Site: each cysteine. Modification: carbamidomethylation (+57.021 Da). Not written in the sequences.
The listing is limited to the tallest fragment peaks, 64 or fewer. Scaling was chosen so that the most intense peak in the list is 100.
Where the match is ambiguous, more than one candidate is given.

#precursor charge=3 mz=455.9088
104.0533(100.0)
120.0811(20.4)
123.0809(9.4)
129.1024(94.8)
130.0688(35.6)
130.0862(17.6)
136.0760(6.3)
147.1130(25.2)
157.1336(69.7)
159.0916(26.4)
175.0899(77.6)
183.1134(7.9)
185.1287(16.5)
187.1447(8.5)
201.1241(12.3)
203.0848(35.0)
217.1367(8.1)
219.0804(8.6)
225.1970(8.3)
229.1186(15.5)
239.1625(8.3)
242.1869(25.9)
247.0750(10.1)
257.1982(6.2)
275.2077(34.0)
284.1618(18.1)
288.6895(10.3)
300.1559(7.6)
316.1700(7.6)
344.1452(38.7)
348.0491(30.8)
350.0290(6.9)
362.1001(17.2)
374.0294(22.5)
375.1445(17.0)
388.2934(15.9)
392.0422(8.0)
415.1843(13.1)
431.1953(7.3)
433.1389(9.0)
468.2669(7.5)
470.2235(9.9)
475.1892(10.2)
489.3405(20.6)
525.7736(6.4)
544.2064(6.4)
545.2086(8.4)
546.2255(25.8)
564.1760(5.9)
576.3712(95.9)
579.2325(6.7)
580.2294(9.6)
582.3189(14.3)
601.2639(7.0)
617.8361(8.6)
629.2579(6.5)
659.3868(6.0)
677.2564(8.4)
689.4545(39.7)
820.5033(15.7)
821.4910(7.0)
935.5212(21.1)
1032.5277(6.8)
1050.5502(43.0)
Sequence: MALDDMISTLKK 99%
Mass error: +0.2 ppm
Bonds covered: 11 of 11
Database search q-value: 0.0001
From protein: T-complex protein 1 subunit gamma (Cct3, P80318)
Location: 128-139
Neutral mass: 1364.705 Da
Order not shown by the fragments: none
Assignments: 104.0533: imm M, 129.1024: y1-H2O, 130.0862: y1-NH3, 147.1130: y1, 157.1336: internal-AL-CO, 175.0899: a2, 183.1134: internal-IS-H2O, 185.1287: internal-AL, 201.1241: internal-IS, 203.0848: b2, 219.0804: internal-DM-CO, 229.1186: internal-LD, 242.1869: internal-LK, 247.0750: internal-DM, 257.1982: y2-H2O, 275.2077: y2, 288.6895: y5^2+, 300.1559: internal-ALD, 316.1700: b3, 344.1452: internal-LDD, 362.1001: internal-DDM, 388.2934: y3, 415.1843: internal-ALDD, 431.1953: b4, 468.2669: y8^2+, 475.1892: internal-LDDM, 489.3405: y4, 525.7736: y9^2+, 546.2255: b5, 576.3712: y5, 582.3189: y10^2+, 617.8361: y11^2+, 677.2564: b6, 689.4545: y6, 820.5033: y7, 935.5212: y8, 1032.5277: y9-H2O, 1050.5502: y9

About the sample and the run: Sample species: Mus musculus. The sample: strain: E14 mouse embryonic stem cells; material: cell lysate; genotype: stable expression of human PADI4; extract: cyclic peptide pull-down. The peptides result from digestion with trypsin. How were the spectra acquired? On Q Exactive, using HCD.